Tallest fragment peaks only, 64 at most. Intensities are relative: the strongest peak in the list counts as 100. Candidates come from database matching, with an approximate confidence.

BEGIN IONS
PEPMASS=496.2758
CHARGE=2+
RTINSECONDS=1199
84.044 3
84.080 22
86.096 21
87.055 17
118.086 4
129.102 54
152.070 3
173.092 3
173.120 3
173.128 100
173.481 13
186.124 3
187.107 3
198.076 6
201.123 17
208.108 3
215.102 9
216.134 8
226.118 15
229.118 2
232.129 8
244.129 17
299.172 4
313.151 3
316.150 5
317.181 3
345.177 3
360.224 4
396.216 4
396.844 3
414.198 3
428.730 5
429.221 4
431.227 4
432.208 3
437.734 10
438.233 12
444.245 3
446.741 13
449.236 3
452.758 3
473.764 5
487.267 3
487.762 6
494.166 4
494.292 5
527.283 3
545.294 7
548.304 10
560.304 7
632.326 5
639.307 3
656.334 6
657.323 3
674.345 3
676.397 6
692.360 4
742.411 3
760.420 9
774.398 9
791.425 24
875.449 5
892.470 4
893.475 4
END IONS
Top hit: SLDKTSKNV - 99%
Modifications: none | Calculated mass: 990.5346 Da | Precursor error: +2.5 ppm | Protein: Iron-sulfur cluster assembly enzyme ISCU (ISCU, Q9H1K1) | Location: 51-59 | Organism: Homo sapiens | Measured neutral mass: 990.537 Da
Fragment assignments: y1 (118.09); y2 (232.13); y3 (360.22); y5 (548.30); y6 (676.40); y7 (791.43); y7^2+ (396.22); y8^2+ (452.76); b2 (201.12); b3 (316.15); b4 (444.25); b5 (545.29); b6 (632.33); b7 (760.42); b8^2+ (437.73); y2-NH3 (215.10); y7-NH3 (774.40); b5-H2O (527.28); b7-H2O (742.41); b8-H2O^2+ (428.73); b8-NH3^2+ (429.22); a2 (173.13); parent-H2O^2+ (487.27); parent-NH3^2+ (487.76); int. SK (216.13); int. LD (229.12); int. DK (244.13); int. KTS-H2O (299.17); int. KTS (317.18); int. DKT (345.18); int. TSKN (431.23); int. DKTS (432.21); Imm-K-NH3 (84.08); Imm-L/I (86.10); Imm-N (87.06); b8^2+ isotope (438.23)

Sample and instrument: The sample was taken from Homo sapiens. Sample conditions: run type: fraction series; strain: SK-N-MC expressing HLA-A*02:01; material: cells; health: Ewing sarcoma; treatment: interferon gamma; dose: 100 IU/mL; time: 24 h; extract: HLA class I peptides (bb7.2 immunoprecipitation); fraction: 8. These peptides were analyzed without prior protease digestion. Note that the data were acquired on Orbitrap Fusion with HCD fragmentation.